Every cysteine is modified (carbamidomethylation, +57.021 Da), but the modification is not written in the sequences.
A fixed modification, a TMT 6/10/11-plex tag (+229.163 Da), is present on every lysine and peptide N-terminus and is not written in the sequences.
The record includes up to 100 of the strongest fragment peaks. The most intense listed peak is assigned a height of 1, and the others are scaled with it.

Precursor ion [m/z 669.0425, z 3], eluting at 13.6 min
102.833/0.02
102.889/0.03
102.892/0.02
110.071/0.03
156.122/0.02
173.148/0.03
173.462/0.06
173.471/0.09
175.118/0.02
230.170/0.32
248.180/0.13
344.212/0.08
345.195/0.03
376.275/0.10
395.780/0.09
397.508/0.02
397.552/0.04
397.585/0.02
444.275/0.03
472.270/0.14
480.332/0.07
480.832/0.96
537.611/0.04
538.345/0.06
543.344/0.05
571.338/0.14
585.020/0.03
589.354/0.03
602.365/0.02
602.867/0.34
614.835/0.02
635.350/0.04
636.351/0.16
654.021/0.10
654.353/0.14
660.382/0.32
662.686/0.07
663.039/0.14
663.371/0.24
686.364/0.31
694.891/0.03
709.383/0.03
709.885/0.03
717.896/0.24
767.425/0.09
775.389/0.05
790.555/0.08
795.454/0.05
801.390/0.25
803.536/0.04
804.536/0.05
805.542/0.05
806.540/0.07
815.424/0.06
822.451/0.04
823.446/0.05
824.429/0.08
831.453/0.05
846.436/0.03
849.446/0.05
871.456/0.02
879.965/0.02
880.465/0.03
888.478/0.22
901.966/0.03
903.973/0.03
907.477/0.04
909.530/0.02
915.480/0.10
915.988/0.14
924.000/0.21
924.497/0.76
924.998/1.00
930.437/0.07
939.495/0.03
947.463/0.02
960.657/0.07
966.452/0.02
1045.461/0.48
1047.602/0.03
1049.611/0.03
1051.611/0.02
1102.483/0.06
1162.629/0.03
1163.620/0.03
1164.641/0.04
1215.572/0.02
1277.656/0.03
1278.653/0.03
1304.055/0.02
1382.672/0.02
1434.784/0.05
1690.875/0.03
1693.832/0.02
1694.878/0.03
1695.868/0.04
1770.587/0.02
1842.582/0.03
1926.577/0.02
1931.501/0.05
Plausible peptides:
  NQVN[+0.9840]DEDGLGKK - 99%
Precursor mass error: -2.0 ppm
Intensity explained: 49%
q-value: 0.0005
From protein: Endoplasmic reticulum chaperone BiP (CTHT_0044200, G0S916)
Location: 584-595
Organism: Chaetomium thermophilum
Identified fragments:
- 230.170: cleaved tag
- 344.212: b1
- 376.275: y1
- 395.780: y3^2
- 444.275: a2
- 472.270: b2
- 480.832: y5^2
- 538.345: y6^2
- 543.344: a3
- 571.338: b3
- 602.867: y7^2
- 660.382: y8^2
- 663.039: prec-H2O^3
- 663.371: prec-NH3^3
- 686.364: b4
- 709.383: y9-NH3^2
- 709.885: y9-NH3^2+i
- 717.896: y9^2
- 767.425: y10^2
- 790.555: y3
- 801.390: b5
- 815.424: b11^2
- 822.451: y11-H2O^2
- 831.453: y11^2
- 930.437: b6
- 960.657: y5
- 1045.461: b7
- 1102.483: b8
- 1215.572: b9
- 1434.784: y9

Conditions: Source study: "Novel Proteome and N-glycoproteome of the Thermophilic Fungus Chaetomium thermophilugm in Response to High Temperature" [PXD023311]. The sample was taken from Thermochaetoides thermophila. Recorded for this sample: strain: CGMCC 3.17990; material: mycelium; medium: CCM medium; time: 3 days growth; temperature: 30, 50 and 55 °C mixed in one TMT set; fraction: 5. The protease here was trypsin. Measured on Q Exactive Plus (HCD).